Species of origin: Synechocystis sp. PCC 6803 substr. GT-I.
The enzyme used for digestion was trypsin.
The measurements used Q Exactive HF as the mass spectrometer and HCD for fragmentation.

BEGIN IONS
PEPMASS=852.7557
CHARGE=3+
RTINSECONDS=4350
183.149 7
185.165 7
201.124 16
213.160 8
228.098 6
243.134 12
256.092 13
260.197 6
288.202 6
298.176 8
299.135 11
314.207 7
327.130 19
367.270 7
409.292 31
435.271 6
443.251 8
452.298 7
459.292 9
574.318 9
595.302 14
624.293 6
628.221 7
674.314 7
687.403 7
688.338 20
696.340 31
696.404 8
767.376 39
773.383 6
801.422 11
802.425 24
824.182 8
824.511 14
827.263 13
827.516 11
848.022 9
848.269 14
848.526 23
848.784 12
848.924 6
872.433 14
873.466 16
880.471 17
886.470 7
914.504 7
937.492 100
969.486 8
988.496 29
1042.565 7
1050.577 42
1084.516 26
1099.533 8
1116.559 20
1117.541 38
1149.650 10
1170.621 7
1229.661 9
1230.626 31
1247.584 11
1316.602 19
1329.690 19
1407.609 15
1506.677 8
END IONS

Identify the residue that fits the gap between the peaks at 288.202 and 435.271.
Here the gap is 147.069, a match for phenylalanine (F) with its residue mass of 147.068.

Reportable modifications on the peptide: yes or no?
Yes. On the peptide: carbamidomethylation on C13 and carbamidomethylation on C20.

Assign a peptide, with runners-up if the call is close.
  PISPTSLASDDYC[Carbamidomethyl]VLGLATC[Carbamidomethyl]FLR (confident)

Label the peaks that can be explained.
288.202 y2, 435.271 y3, 595.302 y4, 880.471 y7, 937.492 y8, 1050.577 y9, 1149.650 y10, 298.176 b3, 969.486 b10, 1084.516 b11, 1247.584 b12, 1407.609 b13, 1506.677 b14, 183.149 a2